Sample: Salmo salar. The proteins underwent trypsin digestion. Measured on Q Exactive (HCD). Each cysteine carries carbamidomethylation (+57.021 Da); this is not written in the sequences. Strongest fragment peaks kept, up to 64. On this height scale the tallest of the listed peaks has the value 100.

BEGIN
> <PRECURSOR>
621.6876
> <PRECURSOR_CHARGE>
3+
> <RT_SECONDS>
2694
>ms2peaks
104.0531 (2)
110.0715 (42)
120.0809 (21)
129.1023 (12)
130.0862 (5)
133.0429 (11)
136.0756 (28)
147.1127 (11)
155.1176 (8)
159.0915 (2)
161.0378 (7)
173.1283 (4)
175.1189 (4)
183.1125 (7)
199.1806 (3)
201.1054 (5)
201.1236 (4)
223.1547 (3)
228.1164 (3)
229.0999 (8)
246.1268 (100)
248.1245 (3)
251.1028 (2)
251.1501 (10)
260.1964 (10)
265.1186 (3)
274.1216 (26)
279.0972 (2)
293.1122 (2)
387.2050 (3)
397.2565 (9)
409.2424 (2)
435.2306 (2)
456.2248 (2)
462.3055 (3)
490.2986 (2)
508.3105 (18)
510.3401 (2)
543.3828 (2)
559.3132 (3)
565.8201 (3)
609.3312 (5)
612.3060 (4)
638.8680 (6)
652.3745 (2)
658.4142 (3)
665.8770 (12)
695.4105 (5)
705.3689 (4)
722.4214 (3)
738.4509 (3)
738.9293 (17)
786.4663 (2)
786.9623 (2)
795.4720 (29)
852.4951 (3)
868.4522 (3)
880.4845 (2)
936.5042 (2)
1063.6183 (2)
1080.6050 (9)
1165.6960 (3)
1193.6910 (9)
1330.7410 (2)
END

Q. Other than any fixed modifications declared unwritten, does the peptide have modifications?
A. The answer is no.

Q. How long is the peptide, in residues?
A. The peptide has 16 residues.

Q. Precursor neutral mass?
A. 1862.041 Da, which is the difference m/z − 1.00728 multiplied by 3.

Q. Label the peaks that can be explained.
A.
| m/z | ion |
|---|---|
| 246.1268 | a2 |
| 110.0715 | imm H |
| 795.4720 | y14 2+ |
| 274.1216 | b2 |
| 738.9293 | y13 2+ |
| 129.1023 | y1-H2O |
| 133.0429 | a1 |
| 147.1127 | y1 |
| 251.1501 | internal IH |
| 260.1964 | y2 |
| 397.2565 | y3 |
| 183.1125 | internal LS-H2O |
| 638.8680 | y11 2+ |
| 130.0862 | y1-NH3 |
| 695.4105 | y12 2+ |
| 173.1283 | internal LS-CO |
| 201.1236 | internal LS |
| 223.1547 | internal IH-CO |
| 738.4509 | y6 |
| 387.2050 | b3 |
| 1063.6183 | y9 |
| 786.9623 | y14-NH3 2+ |
| 456.2248 | b4-H2O |
| 786.4663 | y14-H2O 2+ |
| 510.3401 | y4 |

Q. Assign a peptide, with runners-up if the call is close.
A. CILSIGRPLDEVIHLK
Probability: 99%

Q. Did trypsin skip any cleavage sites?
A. Missed cleavages: none.